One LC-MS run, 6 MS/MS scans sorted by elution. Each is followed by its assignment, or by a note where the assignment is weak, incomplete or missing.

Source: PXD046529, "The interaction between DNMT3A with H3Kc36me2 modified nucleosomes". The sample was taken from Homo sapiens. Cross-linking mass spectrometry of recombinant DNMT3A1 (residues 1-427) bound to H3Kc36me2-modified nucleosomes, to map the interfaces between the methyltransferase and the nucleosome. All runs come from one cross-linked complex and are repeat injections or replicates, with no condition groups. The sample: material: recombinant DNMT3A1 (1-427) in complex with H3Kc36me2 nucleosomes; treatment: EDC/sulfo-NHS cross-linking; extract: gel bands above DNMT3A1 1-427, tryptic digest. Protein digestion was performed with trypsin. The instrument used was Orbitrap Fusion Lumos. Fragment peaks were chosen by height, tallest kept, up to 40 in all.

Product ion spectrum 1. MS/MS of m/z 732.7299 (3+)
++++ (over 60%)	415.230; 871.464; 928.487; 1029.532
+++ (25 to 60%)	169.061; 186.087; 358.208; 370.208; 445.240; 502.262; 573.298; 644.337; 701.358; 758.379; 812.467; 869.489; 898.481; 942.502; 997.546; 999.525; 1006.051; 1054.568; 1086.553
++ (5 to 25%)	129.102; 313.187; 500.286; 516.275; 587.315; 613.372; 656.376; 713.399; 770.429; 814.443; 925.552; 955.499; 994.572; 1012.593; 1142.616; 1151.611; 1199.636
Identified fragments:
871.46: y9
1029.53: y11
186.09: b2
997.55: y20-NH3^2+
445.24: y4
1006.05: y20^2+
358.21: y3
370.21: int(PSK(cam))
942.50: y10
169.06: b2-NH3
701.36: y7
898.48: b8
1054.57: b10
955.50: b9
1142.62: y12
814.44: y8
713.40: int(PSK(cam)PFV)
613.37: int(PFVGVL)
129.10: y1-H2O
500.29: int(PFVGV)
516.28: y5
587.32: y6
Likeliest peptide: GQPSK(cam)PFVGVLSAGINAASPNK
Conf.: 0.65

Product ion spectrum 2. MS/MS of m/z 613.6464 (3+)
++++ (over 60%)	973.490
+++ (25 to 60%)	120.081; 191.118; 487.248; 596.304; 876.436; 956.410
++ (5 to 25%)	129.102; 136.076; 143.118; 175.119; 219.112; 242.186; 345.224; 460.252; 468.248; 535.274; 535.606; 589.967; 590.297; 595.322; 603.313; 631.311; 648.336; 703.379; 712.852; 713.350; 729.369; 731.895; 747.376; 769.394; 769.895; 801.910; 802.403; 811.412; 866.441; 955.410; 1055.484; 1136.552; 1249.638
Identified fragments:
973.49: y8
487.25: y8^2+
876.44: y7
191.12: a2
120.08: Imm-F
866.44: b7
136.08: Imm-Y
703.38: b6
460.25: y4
1136.55: y9
345.22: y3
242.19: int(KL)
590.30: b5
1249.64: y10
589.97: y14^3+
219.11: b2
729.37: y6
802.40: y13-NH3^2+
175.12: y1
801.91: y13-H2O^2+
Likeliest peptide: AFQDKLYPFT(-h2o)WDAVR
Conf.: 0.80

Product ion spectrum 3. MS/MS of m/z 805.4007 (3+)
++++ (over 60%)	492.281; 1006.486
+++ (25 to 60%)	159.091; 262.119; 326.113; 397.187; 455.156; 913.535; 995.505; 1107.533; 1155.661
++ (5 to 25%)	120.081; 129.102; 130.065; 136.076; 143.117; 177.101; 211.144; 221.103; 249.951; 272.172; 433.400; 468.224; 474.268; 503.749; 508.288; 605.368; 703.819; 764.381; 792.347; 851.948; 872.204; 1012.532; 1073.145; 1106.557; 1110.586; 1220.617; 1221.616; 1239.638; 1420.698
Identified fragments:
1006.49: y8
1107.53: y9
995.51: y18^2+
262.12: b3
1420.70: y12
1221.62: y10 isotope
136.08: Imm-Y
1220.62: y10
503.75: y8^2+
129.10: y1-H2O
120.08: Imm-F
177.10: a2
Likeliest peptide: FGGYAQSGLLAEITPDK(cm)AFQDK
Conf.: 0.35

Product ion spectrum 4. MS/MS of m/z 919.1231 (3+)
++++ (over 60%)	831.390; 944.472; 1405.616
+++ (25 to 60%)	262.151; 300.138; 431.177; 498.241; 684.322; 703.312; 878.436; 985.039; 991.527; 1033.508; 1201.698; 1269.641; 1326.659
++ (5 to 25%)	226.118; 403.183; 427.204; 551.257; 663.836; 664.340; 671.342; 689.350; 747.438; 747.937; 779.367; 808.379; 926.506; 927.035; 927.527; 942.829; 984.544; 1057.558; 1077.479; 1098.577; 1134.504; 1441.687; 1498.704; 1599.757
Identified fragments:
831.39: y6
944.47: y7
1033.51: y19^2+
684.32: y5
1326.66: y11
498.24: y4
1269.64: y10
671.34: b5-H2O
664.34: y11^2+ isotope
689.35: b5
1057.56: y8
1599.76: y14
1498.70: y13
663.84: y11^2+
427.20: y3
226.12: int(PQ)
1441.69: y12
Likeliest peptide: (ac)-LEEKFPQVAATGDGPDIIFWAHDR selected as M+1
Conf.: 0.80
Close rivals: LEEK(ac)FPQVAATGDGPDIIFWAHDR selected as M+1, probability 0.20
These differ only in where the modification sits.

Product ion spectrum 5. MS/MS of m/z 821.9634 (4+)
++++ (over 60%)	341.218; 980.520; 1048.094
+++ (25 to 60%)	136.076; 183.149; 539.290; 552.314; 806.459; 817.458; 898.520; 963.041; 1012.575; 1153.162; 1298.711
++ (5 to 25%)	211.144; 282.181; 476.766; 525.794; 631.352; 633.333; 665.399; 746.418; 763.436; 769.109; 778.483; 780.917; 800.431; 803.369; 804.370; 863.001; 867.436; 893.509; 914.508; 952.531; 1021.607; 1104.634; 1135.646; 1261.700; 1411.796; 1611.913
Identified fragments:
980.52: b8
1048.09: y19^2+
341.22: y3
817.46: b7
552.31: y5
136.08: Imm-Y
963.04: y17^2+
1012.58: y18^2+
1153.16: y21^2+
1298.71: y11
898.52: y16^2+
806.46: y14^2+
183.15: int(PI-CO)
539.29: b9^2+
1104.63: y20^2+
282.18: int(PIA)
746.42: b6
863.00: y15^2+
1411.80: y12
211.14: int(PI)
769.11: y21^3+
893.51: y8
633.33: b5
1611.91: y14
1135.65: y10
665.40: y6
800.43: b7-NH3
631.35: b11^2+
778.48: y7
1021.61: y9
1261.70: b11
952.53: a8
Likeliest peptide: YNGK(cam)LIAYPIAVEALSLIYNKDLLPNPPK
Conf.: 0.55
Close rivals: (cam)-YNGKLIAYPIAVEALSLIYNKDLLPNPPK, probability 0.15
These differ only in where the modification sits.

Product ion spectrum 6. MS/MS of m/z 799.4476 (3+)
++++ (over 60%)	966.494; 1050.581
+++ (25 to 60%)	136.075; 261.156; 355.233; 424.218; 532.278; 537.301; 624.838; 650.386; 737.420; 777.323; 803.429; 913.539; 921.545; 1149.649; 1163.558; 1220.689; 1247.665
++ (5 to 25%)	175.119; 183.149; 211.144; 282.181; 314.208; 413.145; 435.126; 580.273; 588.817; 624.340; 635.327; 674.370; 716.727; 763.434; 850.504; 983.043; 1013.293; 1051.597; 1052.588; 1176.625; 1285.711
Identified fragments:
966.49: b8
1050.58: y9
532.28: b9^2+
921.55: y8
737.42: y6
136.08: Imm-Y
1220.69: y11
803.43: b7
424.22: y3
261.16: y2
1247.67: b11
650.39: y5
537.30: y4
1149.65: y10
850.50: y7
588.82: b10^2+
1176.63: b10
282.18: int(PIA)
211.14: int(PI)
314.21: int(LSL)
624.34: b11^2+
183.15: int(PI-CO)
Likeliest peptide: (carb)-YNGKLIAYPIAVEALSLIYNK
Conf.: 0.50